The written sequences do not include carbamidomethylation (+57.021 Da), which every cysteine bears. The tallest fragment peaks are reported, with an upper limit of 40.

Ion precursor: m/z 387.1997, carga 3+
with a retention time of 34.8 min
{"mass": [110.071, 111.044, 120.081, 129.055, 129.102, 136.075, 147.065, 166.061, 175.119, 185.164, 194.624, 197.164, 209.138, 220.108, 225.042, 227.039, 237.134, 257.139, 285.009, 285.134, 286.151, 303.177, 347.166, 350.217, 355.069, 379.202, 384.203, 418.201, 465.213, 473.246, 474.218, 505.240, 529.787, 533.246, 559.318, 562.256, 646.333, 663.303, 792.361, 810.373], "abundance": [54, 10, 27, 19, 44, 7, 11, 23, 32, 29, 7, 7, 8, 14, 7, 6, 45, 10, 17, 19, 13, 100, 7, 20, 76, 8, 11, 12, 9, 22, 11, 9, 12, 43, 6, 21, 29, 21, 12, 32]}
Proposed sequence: IVHFTGSDQR
Confidence in the match: confident
Other possibilities: -
PTMs: none; Formula: C50H78N16O16; Backbone bonds with an ion: 8 of 9; Stretches of unproven order: I1-V2
Marked peaks: immonium H 110.071, immonium F 120.081, y(1) 175.119, a(2) 185.164, int VH-CO 209.138, int VH 237.134, int HF-CO 257.139, int HF 285.134, y(2)-NH3 286.151, y(2) 303.177, b(3) 350.217, int VHF 384.203, y(3) 418.201, y(8)-H2O++ 465.213, y(8)++ 474.218, y(4) 505.240, y(5) 562.256, y(6) 663.303, y(7)-H2O 792.361, y(7) 810.373

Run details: The analysed material came from Homo sapiens. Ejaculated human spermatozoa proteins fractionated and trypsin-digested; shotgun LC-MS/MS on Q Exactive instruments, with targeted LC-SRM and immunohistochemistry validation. Conditions of this sample: material: ejaculated spermatozoa. Enzyme used for proteolysis: trypsin. Fragment ions were generated by HCD.